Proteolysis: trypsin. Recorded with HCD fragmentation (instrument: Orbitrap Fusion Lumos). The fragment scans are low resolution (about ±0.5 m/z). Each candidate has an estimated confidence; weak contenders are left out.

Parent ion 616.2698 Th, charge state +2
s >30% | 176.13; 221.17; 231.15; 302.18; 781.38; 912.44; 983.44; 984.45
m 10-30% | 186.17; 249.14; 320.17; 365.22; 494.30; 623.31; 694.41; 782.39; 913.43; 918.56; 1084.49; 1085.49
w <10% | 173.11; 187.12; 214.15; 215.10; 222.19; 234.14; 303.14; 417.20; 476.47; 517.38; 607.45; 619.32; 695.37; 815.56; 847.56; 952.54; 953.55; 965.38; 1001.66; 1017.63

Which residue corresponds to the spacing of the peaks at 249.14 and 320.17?
The two peaks differ by 71.03; this matches alanine (A), residue mass 71.04.

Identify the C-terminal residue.
Lysine, i.e. K.

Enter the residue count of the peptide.
Its length is 11 residues.

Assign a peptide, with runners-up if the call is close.
FTAMSAEEMSK, probability 0.99

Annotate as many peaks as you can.
a2	221.17
b2-H2O	231.15
y2	234.14
b2	249.14
b3-H2O	302.18
b3	320.17
y3	365.22
y4	494.30
prec-H2O++	607.45
y5	623.31
y6	694.41
y6 isotope	695.37
y7	781.38
y7 isotope	782.39
y8	912.44
y8 isotope	913.43
y9-H2O	965.38
y9	983.44
y9 isotope	984.45
y10	1084.49
b10	1085.49

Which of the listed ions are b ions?
b2, b3 and b10.

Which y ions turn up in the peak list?
y2, y3, y4, y5, y6, y7, y8, y9 and y10.